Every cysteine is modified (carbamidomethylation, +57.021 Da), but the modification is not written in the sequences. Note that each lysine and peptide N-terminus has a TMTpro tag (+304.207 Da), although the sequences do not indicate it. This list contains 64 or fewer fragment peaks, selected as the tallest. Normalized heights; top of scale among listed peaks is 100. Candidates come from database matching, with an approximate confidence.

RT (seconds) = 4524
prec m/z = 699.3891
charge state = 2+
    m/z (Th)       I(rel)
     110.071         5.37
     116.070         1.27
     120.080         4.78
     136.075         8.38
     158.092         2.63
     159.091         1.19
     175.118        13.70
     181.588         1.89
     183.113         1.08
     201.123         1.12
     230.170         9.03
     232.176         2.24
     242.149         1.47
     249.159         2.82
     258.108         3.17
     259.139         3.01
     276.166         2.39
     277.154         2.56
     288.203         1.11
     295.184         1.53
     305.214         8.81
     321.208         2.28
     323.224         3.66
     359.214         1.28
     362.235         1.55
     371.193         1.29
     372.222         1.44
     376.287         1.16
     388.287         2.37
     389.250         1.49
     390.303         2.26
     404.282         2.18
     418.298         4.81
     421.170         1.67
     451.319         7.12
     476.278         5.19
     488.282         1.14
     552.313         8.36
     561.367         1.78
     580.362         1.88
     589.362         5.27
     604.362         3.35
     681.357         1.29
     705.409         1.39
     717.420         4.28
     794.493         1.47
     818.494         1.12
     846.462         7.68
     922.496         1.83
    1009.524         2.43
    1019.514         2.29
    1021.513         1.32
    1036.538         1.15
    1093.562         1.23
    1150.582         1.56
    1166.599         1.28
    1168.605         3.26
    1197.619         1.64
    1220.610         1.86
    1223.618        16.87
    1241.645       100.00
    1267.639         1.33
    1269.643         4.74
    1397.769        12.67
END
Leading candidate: GNLQEYLTR
Estimated probability: 99%
Modifications: only the fixed ones; Bond coverage: 8 of 8; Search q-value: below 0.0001; Protein: TGF-beta receptor type-2 (Tgfbr2, Q62312); Taxon: Mus musculus; Neutral mass: 1396.764 Da; Stretches of unproven order: none
Peaks accounted for: y(1) at 175.12 | y(2) at 276.17 | y(3) at 389.25 | y(4) at 552.31 | y(5) at 681.36 | y(7) at 922.50 | y(8) at 1036.54 | b(1) at 362.24 | b(2) at 476.28 | b(3) at 589.36 | b(4) at 717.42 | b(5) at 846.46 | b(6) at 1009.52 | y(1)-NH3 at 158.09 | y(2)-NH3 at 259.14 | y(3)-NH3 at 372.22 | y(8)-NH3 at 1019.51 | a(3) at 561.37 | prec at 1397.77 | int LQE at 371.19 | int QEY at 421.17 | immonium Y at 136.08 | tag ion at 305.21

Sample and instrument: The sample is from Mus musculus. Sample conditions: material: chondrocytes; extract: total protein (unenriched); fraction: 05. Digestion enzyme: trypsin. Analysis was carried out on Orbitrap Fusion Lumos.